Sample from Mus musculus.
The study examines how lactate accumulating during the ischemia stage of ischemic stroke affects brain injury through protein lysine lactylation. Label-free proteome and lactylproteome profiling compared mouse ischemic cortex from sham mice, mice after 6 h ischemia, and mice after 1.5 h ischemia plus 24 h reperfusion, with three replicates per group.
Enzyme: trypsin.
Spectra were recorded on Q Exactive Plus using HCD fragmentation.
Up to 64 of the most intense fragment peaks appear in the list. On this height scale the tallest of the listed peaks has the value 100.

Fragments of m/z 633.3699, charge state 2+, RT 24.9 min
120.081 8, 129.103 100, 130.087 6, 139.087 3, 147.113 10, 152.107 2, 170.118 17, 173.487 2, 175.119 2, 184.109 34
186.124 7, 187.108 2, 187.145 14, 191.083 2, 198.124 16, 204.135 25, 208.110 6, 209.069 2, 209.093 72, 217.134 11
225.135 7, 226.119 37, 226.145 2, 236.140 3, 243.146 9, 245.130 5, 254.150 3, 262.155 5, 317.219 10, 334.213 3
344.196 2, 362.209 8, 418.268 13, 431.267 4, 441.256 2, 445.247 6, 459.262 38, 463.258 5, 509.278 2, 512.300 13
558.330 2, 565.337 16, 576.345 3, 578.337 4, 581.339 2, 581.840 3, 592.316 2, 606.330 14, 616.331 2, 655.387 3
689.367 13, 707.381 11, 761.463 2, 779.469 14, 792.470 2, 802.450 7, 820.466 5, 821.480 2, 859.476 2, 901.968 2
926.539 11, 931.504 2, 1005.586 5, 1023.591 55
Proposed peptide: NKPFK(hib)FTLGK - 90%
Mods: hydroxyisobutyrylation on K5
Molecular formula: C61H96N14O15
Theoretical neutral mass: 1264.7180 Da
Matched intensity: 64%
From protein: Peptidyl-prolyl cis-trans isomerase FKBP1A (Fkbp1a, P26883)
Organism: Mus musculus
Measured neutral mass: 1264.725 Da
Residues the ladder does not order: none
Assignments:
y1: 147.113
y2: 204.135
y3: 317.219
y4: 418.268
y5: 565.337
y6: 779.469
y7: 926.539
y8: 1023.591
y8^2: 512.300
y9^2: 576.345
b2: 243.146
y1-18: 129.103
y1-17: 130.087
y2-18: 186.124
y2-17: 187.108
y6-18: 761.463
y8-18: 1005.586
b2-18: 225.135
b2-17: 226.119
b7-18: 931.504
int. FTL-18: 344.196
int. FTL: 362.209
int. K(hib)FT-18: 445.247
int. PFK(hib): 459.262
int. K(hib)FT: 463.258
int. FK(hib)F: 509.278
int. PFK(hib)F: 606.330
int. PFK(hib)FT: 707.381
int. PFK(hib)FTL: 820.466
F immonium: 120.081